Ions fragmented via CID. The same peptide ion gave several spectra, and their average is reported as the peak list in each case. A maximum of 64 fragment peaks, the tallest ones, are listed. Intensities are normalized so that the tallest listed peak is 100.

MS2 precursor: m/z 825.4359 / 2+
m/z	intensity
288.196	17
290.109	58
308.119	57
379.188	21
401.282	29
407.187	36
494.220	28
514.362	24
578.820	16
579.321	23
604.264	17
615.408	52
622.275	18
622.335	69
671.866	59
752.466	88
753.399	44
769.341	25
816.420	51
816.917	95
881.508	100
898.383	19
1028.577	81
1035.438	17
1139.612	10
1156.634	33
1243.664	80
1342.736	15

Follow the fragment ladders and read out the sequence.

At charge 2+, a precursor m/z of 825.4359 gives a neutral mass of 1648.857 Da.

The y ladder begins at 19.018 (water plus a proton) and is read from the C-terminus:
y2 288.196: +269.178 = perhaps L/I + R (order unknown)
y3 401.282: +113.086 = L/I
y4 514.362: +113.080 = L/I
y5 615.408: +101.046 = T
y6 752.466: +137.058 = H
y7 881.508: +129.042 = E
y8 1028.577: +147.069 = F
y9 1156.634: +128.057 = Q
y10 1243.664: +87.030 = S
y11 1342.736: +99.072 = V
From the final y ion to the whole peptide (MH+): 307.13 = a gap (residues unknown)

b series | from N-terminus | start H+ (1.007):
b(n) 308.119: +307.112 = a gap (residues unknown)
b(n) 407.187: +99.068 = V
b(n) 494.220: +87.033 = S
b(n) 622.275: +128.055 = Q
b(n) 769.341: +147.066 = F
b(n) 898.383: +129.042 = E
b(n) 1035.438: +137.055 = H

Reading, N- to C-terminus: (307.112 Da)VSQFEHTLL(269.178 Da) (unresolved stretches are given as masses). I and L are not distinguished.

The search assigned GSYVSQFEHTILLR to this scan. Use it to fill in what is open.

The gap of 307.112 is GSY, calculated 307.117.
The gap of 269.178 is LR, calculated 269.185.
Whole peptide: calculated 1648.857 Da, measured 1648.857.

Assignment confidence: very strong, 99%
Labelled peaks: 288.20 [y2] | 401.28 [y3] | 514.36 [y4] | 615.41 [y5] | 752.47 [y6] | 881.51 [y7] | 1028.58 [y8] | 1156.63 [y9] | 578.82 [y9++] | 1243.66 [y10] | 622.34 [y10++] | 1342.74 [y11] | 671.87 [y11++] | 753.40 [y12++] | 308.12 [b3] | 407.19 [b4] | 494.22 [b5] | 622.28 [b6] | 769.34 [b7] | 898.38 [b8] | 1035.44 [b9] | 1139.61 [y9-NH3] | 290.11 [b3-H2O] | 604.26 [b6-H2O] | 379.19 [a4] | 816.42 [precursor-H2O++] | 816.92 [precursor-NH3++] | 579.32 [y9++ isotope]